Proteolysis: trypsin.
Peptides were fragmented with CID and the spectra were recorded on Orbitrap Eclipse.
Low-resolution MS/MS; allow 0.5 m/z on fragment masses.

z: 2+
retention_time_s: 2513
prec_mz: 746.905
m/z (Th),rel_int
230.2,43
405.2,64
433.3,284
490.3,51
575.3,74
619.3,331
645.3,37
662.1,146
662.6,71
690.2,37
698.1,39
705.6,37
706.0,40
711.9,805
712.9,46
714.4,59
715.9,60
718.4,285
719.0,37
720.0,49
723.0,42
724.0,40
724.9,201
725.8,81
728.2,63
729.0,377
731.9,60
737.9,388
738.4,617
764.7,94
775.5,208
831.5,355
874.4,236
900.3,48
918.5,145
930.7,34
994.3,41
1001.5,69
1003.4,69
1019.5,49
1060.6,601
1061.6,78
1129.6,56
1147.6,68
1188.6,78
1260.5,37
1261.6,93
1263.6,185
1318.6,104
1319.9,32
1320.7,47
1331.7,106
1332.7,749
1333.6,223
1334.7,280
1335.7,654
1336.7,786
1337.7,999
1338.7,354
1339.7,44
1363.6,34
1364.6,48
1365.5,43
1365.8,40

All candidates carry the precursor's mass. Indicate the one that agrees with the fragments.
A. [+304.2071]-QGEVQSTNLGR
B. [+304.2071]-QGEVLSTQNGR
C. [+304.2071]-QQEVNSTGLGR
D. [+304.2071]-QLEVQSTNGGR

Answer: B

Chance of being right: 99%
Fragment matches: a1 = 405.2; b1 = 433.3; b2 = 490.3; y5 = 575.3; b3 = 619.3; y6-NH3 = 645.3; y6 = 662.1; b4 = 718.4; precursor-H2O(2+) = 737.9; y7 = 775.5; b5 = 831.5; y8 = 874.4; b6 = 918.5; b7-H2O = 1001.5; y9 = 1003.4; b7 = 1019.5; y10 = 1060.6; y10 iso1 = 1061.6; b8-H2O = 1129.6; b8 = 1147.6; b9 = 1261.6; b10 = 1318.6